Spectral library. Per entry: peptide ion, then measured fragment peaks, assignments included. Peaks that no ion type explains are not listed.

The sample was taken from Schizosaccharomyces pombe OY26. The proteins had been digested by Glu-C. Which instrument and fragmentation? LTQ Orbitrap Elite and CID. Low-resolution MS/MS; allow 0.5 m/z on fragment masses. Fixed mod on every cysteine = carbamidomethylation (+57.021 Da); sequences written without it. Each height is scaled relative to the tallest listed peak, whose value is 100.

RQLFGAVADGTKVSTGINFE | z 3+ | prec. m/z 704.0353
295.27(4) [y2]|409.17(7) [y3]
623.01(6) [b12^2+]|649.37(9) [b19-18^3+ or b19-17^3+]
655.29(29) [b6-18 or b19^3+]|672.74(30) [b13^2+]
716.21(10) [b14^2+]|772.37(5) [b7]
795.17(6) [b16^2+]|843.60(5) [b8]
851.76(100) [b17^2+]|866.40(3) [y8]
908.77(27) [b18^2+]|958.60(2) [b9]
982.29(10) [b19^2+]|1116.65(3) [b11]
1117.82(2) [b11 13C]
Reliability: 99%

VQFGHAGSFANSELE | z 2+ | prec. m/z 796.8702
261.08(36) [y2]|591.32(15) [y5]
640.43(32) [b6]|662.35(13) [y6]
666.82(78) [b13^2+]|697.43(35) [b7]
723.57(84) [b14^2+]|913.51(22) [b9-18]
931.44(58) [b9]|932.43(24) [b9 13C]
1002.51(99) [b10]|1003.54(39) [b10 13C]
1116.55(66) [b11]|1117.74(34) [b11 13C]
1203.54(28) [b12]|1218.54(32) [y12]
1219.73(19) [y12 13C]|1315.62(16) [b13-17]
1332.67(100) [b13]|1333.62(62) [b13 13C]
1365.66(30) [y13]|1366.66(28) [y13 13C]
Reliability: 99%

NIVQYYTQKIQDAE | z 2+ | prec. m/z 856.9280
327.25(17) [b3]|334.20(21) [y3]
444.16(21) [y4-18]|462.16(18) [y4]
618.18(48) [b5]|690.38(18) [b11^2+]
703.40(59) [y6]|764.28(22) [b6-17]
781.38(49) [b6]|782.41(26) [b6 13C]
783.61(80) [b13^2+]|814.35(36) [y7-17]
882.41(22) [b7]|932.40(87) [y8]
933.40(25) [y8 13C]|993.49(20) [b8-17]
1010.48(44) [b8]|1095.52(78) [y9]
1096.50(39) [y9 13C]|1138.61(33) [b9]
1139.58(17) [b9 13C]|1251.70(100) [b10]
1252.80(50) [b10 13C]|1258.55(56) [y10]
1379.78(66) [b11]|1380.92(32) [b11 13C]
1386.66(31) [y11]|1485.67(17) [y12]
1486.86(17) [y12 13C]
Reliability: 99%